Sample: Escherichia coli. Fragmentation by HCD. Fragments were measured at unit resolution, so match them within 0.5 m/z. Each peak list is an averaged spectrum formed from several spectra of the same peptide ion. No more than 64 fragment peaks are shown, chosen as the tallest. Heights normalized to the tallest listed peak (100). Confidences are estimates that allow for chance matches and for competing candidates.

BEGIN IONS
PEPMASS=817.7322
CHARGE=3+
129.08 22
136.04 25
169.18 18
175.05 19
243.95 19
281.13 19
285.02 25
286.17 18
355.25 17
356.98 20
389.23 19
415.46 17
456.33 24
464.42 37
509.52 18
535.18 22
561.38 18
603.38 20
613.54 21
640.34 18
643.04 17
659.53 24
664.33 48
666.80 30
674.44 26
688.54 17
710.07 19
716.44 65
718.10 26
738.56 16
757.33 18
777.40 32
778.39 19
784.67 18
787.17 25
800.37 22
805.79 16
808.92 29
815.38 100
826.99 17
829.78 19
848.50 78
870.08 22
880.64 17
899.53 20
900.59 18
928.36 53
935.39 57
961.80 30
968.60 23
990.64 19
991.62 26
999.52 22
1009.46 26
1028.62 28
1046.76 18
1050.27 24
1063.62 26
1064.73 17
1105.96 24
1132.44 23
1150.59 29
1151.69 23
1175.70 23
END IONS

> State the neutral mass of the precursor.
With 1.00728 as the proton mass, (m/z − 1.00728) × 3 = 2450.175 Da.

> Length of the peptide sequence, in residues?
Number of residues: 24.

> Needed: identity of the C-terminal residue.
R = arginine.

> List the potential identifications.
PGGDEFLVLASNTSQSALEAMASR
Match probability: 0.99
Competing matches: none close

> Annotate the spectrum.
815.38 b8; 848.50 y8; 716.44 b7; 935.39 y9; 928.36 b9; 664.33 y6; 464.42 y4; 777.40 y7; 1150.59 y11; 1063.62 y10; 456.33 b5; 1151.69 y11 isotope; 999.52 b10; 535.18 y5; 603.38 b6; 175.05 y1; 778.39 y7 isotope; 389.23 y7 2+; 1064.73 y10 isotope

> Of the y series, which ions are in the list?
y1, y4, y5, y6, y7, y8, y9, y10 and y11.

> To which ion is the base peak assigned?
That peak, m/z 815.38, is b8: the first 8 residues (PGGDEFLV), charge 1+.

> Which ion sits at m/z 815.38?
Assignment for m/z 815.38: b8, i.e. the first 8 residues (PGGDEFLV), charge 1+.

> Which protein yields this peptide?
Cyclic di-GMP phosphodiesterase PdeR (pdeR, P77334), residues 313 to 336.